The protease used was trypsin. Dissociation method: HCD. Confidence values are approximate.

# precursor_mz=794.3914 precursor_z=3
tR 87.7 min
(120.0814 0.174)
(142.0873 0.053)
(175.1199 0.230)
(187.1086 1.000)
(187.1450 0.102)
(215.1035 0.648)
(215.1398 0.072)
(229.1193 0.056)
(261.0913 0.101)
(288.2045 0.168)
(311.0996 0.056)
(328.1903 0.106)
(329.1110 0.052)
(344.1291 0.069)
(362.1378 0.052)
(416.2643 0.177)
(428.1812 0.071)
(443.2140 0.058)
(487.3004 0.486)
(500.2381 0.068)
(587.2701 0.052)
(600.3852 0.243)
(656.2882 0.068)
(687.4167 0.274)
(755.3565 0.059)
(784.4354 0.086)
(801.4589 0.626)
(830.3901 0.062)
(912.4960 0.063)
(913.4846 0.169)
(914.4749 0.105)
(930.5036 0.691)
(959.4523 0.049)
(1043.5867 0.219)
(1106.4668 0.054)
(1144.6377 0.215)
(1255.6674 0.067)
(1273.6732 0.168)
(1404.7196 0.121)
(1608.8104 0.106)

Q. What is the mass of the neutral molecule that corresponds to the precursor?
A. That works out to 2380.152 Da: (m/z − 1.00728) × 3.

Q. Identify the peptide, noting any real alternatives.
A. DVLDGSSVGFMETLENSLAQLR
Estimated probability: 0.99
Other candidates: none

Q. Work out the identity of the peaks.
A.
mz,ion
187.11,a2
930.50,y8
215.10,b2
801.46,y7
487.30,y4
687.42,y6
600.39,y5
175.12,y1
1043.59,y9
1144.64,y10
416.26,y3
120.08,immonium F
913.48,y8-NH3
1273.67,y11
288.20,y2
1404.72,y12
328.19,b3
1608.81,y14
187.15,int(TL-CO)
261.09,int(ME)
784.44,y7-NH3
215.14,int(TL)
344.13,int(MET-H2O)
656.29,b7-H2O
500.24,b5
1255.67,y11-H2O
912.50,y8-H2O
830.39,b9
755.36,b8-H2O
443.21,b4
229.12,int(LD)
587.27,b6
362.14,int(MET)
959.45,b10-H2O

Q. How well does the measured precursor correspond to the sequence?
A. Theory gives m/z 794.3933; the error is then -2.4 ppm.